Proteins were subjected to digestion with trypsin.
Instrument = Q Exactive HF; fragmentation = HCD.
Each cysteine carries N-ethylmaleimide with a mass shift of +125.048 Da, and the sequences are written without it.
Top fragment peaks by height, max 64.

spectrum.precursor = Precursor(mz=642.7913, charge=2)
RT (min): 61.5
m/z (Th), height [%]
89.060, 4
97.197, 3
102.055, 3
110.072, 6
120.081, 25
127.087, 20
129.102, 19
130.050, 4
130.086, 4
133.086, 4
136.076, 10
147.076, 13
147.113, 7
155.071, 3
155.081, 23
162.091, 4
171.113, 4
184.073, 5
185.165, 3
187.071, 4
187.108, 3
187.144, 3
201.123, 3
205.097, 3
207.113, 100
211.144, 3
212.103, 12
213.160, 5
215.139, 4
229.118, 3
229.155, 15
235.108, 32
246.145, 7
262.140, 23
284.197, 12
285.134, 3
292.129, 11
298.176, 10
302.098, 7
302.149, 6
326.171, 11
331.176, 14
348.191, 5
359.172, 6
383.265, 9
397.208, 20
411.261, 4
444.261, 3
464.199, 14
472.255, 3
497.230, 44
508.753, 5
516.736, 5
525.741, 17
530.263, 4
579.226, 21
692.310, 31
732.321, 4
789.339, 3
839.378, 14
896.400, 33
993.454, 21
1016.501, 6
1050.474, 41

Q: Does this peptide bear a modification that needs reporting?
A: No reportable modification.

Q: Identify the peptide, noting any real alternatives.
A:
1. SFGPGFLDSDDK: 99%

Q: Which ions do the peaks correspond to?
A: 120.081 (imm(F)), 127.087 (internal GP-CO), 129.102 (y1-H2O+), 130.086 (y1-NH3+), 147.113 (y1+), 155.081 (internal GP), 201.123 (internal LD-CO), 205.097 (internal FG), 207.113 (a2+), 212.103 (internal GPG), 229.118 (internal LD), 235.108 (b2+), 262.140 (y2+), 292.129 (b3+), 302.149 (internal FGP), 359.172 (internal FGPG), 464.199 (y4+), 497.230 (y9++), 516.736 (y10-H2O++), 525.741 (y10++), 530.263 (internal PGFLD), 579.226 (y5+), 692.310 (y6+), 839.378 (y7+), 896.400 (y8+), 993.454 (y9+), 1050.474 (y10+)

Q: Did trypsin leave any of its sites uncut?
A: No.

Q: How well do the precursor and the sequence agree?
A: Calculated m/z: 642.7908; error: +0.8 ppm.